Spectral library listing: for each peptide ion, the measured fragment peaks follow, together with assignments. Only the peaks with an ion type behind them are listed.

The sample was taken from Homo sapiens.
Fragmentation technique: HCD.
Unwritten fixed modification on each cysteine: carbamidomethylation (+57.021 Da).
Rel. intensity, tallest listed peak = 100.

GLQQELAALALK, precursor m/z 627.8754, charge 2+
[129.102, 22%] "y_1-H2O"
[130.086, 17%] "y_1-NH3"
[143.118, 81%] "a_2"
[147.113, 34%] "y_1"
[171.113, 53%] "b_2"
[240.098, 35%] "int QE-H2O"
[242.150, 8%] "int LQ"
[257.124, 23%] "int QQ"
[258.108, 9%] "int QE"
[260.197, 29%] "y_2"
[299.172, 37%] "b_3"
[331.234, 59%] "y_3"
[444.317, 39%] "y_4"
[515.356, 66%] "y_5"
[533.816, 58%] "y_10-H2O++"
[538.257, 9%] "b_5-H2O"
[539.246, 10%] "b_5-NH3"
[556.268, 20%] "b_5"
[586.392, 100%] "y_6"
[699.477, 94%] "y_7"
[828.519, 74%] "y_8"
[924.507, 5%] "b_9"
[938.561, 12%] "y_9-H2O"
[939.550, 29%] "y_9-NH3"
[956.580, 83%] "y_9"
[1067.616, 16%] "y_10-NH3"
Confidence in the match: confident

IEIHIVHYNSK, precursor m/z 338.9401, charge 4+
[102.056, 8%] "imm. E"
[110.072, 100%] "imm. H"
[129.103, 28%] "y_1-H2O"
[130.087, 10%] "y_1-NH3"
[136.076, 41%] "imm. Y"
[147.113, 12%] "y_1"
[215.140, 48%] "a_2"
[223.156, 24%] "int IH-CO"
[234.145, 18%] "y_2"
[237.135, 11%] "int VH"
[251.151, 23%] "int IH"
[278.114, 10%] "int YN"
[324.659, 29%] "y_5++"
[333.179, 18%] "y_8+++"
[333.514, 18%] "y_8+++ isotope"
[348.189, 13%] "y_3"
[350.219, 11%] "int HIV"
[362.183, 27%] "int EIH-H2O"
[374.195, 9%] "y_6++"
[380.193, 12%] "int EIH"
[400.198, 4%] "int VHY"
[430.734, 11%] "y_7++"
[475.267, 17%] "b_4-H2O"
[487.279, 4%] "int HIVH"
[493.279, 4%] "b_4"
[499.265, 21%] "y_8++"
[511.252, 28%] "y_4"
[648.310, 23%] "y_5"
[747.377, 18%] "y_6"
[860.461, 4%] "y_7"
Confidence in the match: confident

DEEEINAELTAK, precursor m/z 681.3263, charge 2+
[102.055, 32%] "imm. E"
[129.102, 19%] "y_1-H2O"
[130.086, 9%] "y_1-NH3"
[147.113, 23%] "y_1"
[186.087, 11%] "int NA"
[187.144, 7%] "int LT-CO"
[197.128, 7%] "int LT-H2O"
[200.139, 4%] "y_2-H2O"
[201.123, 14%] "y_2-NH3"
[215.138, 8%] "int LT"
[217.081, 81%] "a_2"
[218.150, 14%] "y_2"
[231.097, 11%] "int EE-CO"
[241.081, 21%] "int EE-H2O"
[243.134, 6%] "int EI"
[245.076, 100%] "b_2"
[259.092, 40%] "int EE"
[315.129, 4%] "int NAE"
[319.197, 25%] "y_3"
[356.107, 9%] "b_3-H2O"
[374.118, 39%] "b_3"
[428.212, 4%] "int EINA"
[432.281, 17%] "y_4"
[485.151, 3%] "b_4-H2O"
[503.161, 31%] "b_4"
[561.325, 12%] "y_5"
[632.361, 20%] "y_6"
[729.376, 7%] "y_7-NH3"
[746.402, 64%] "y_7"
[859.487, 46%] "y_8"
[970.518, 4%] "y_9-H2O"
[988.529, 29%] "y_9"
[1100.550, 8%] "y_10-NH3"
[1117.571, 28%] "y_10"
Confidence in the match: confident

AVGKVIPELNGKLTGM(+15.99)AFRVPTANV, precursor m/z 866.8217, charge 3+
[143.118, 32%] "a_2"
[171.113, 13%] "b_2"
[185.165, 5%] "int VI-CO"
[186.123, 100%] "int GK"
[199.107, 5%] "int PT"
[213.159, 4%] "int VI"
[215.102, 5%] "y_2-NH3"
[227.102, 16%] "int PE"
[228.134, 5%] "b_3"
[232.129, 6%] "y_2"
[285.192, 19%] "int VGK"
[300.166, 4%] "int NGK"
[338.218, 5%] "b_4-H2O"
[340.186, 13%] "int IPE"
[341.254, 4%] "int KVI"
[356.229, 23%] "b_4"
[384.260, 4%] "int VGKV"
[398.275, 15%] "int GKVI"
[413.250, 3%] "int LNGK"
[427.302, 10%] "a_5"
[437.286, 23%] "b_5-H2O"
[454.229, 9%] "int PELN"
[455.297, 61%] "b_5"
[501.266, 18%] "y_5"
[511.250, 4%] "int PELNG"
[540.386, 10%] "a_6"
[568.381, 42%] "b_6"
[600.335, 4%] "y_6"
[639.345, 15%] "int PELNGK"
[756.435, 7%] "y_7"
[794.476, 4%] "b_8"
[903.500, 9%] "y_8"
[974.540, 9%] "y_9"
[984.037, 19%] "y_19-CH4SO++"
[1007.529, 6%] "y_19-NH3++"
[1016.036, 25%] "y_19++"
[1040.580, 6%] "b_20-H2O++"
[1072.578, 7%] "y_20++"
[1114.598, 13%] "y_11-CH4SO"
[1178.597, 11%] "y_11"
[1215.647, 20%] "y_12-CH4SO"
[1279.644, 16%] "y_12"
[1328.729, 16%] "y_13-CH4SO"
[1392.728, 11%] "y_13"
Confidence in the match: confident

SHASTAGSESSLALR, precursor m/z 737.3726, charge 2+
[110.072, 8%] "imm. H"
[158.093, 5%] "y_1-NH3"
[175.120, 15%] "y_1"
[197.104, 13%] "a_2"
[209.104, 3%] "int HA"
[225.099, 100%] "b_2"
[278.126, 6%] "b_3-H2O"
[296.137, 48%] "b_3"
[383.169, 12%] "b_4"
[466.206, 6%] "b_5-H2O"
[484.216, 6%] "b_5"
[527.259, 4%] "a_6"
[537.247, 7%] "b_6-H2O"
[555.254, 5%] "b_6"
[612.275, 4%] "b_7"
[646.393, 8%] "y_6"
[693.855, 10%] "y_14++"
[728.366, 14%] "precursor-H2O++"
[862.469, 8%] "y_8"
[919.489, 38%] "y_9"
[990.526, 28%] "y_10"
[1091.574, 23%] "y_11"
[1160.596, 4%] "y_12-H2O"
[1178.606, 54%] "y_12"
[1231.632, 4%] "y_13-H2O"
[1249.644, 70%] "y_13"
Confidence in the match: confident